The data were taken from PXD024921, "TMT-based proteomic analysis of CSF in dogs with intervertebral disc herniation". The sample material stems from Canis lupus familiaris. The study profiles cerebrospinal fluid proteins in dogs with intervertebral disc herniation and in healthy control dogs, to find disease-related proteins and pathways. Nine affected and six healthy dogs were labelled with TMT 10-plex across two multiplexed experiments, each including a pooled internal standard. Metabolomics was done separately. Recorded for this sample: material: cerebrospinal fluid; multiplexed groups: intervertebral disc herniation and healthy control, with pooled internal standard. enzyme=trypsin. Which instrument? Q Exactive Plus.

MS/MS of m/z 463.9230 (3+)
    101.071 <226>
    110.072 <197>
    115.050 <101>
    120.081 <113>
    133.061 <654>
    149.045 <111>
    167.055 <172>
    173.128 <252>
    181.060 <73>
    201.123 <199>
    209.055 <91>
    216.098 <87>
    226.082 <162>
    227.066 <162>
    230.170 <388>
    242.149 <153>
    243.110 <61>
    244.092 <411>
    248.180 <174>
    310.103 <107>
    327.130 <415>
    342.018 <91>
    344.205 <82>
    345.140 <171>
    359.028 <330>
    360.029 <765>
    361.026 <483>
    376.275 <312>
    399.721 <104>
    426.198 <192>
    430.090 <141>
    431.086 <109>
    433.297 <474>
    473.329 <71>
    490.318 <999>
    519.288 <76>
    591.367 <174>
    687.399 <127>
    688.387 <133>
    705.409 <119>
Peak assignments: 376.275 [y1], 433.297 [y2], 490.318 [y3], 591.367 [y4], 705.409 [y5], 244.092 [b2], 345.140 [b3], 687.399 [y5-18], 688.387 [y5-17], 344.205 [y5-18^2], 226.082 [b2-18], 227.066 [b2-17], 327.130 [b3-18], 426.198 [b4-18], 216.098 [a2], 115.050 [internal GG], 173.128 [internal TV-28], 201.123 [internal TV], 242.149 [internal LQ], 243.110 [internal QN], 101.071 [imm(Q)], 230.170 [cleaved tag]
Best hit: DQTVLQNTGGK[TMT6plex], high, 99%
Chemical formula: C55[13C]4H101N16[15N]O21 | Monoisotopic mass: 1388.7462 Da | Mass error: +0.7 ppm | Matched intensity: 58% | Bonds covered: 7 of 10 | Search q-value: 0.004 | Precursor neutral mass: 1388.747 Da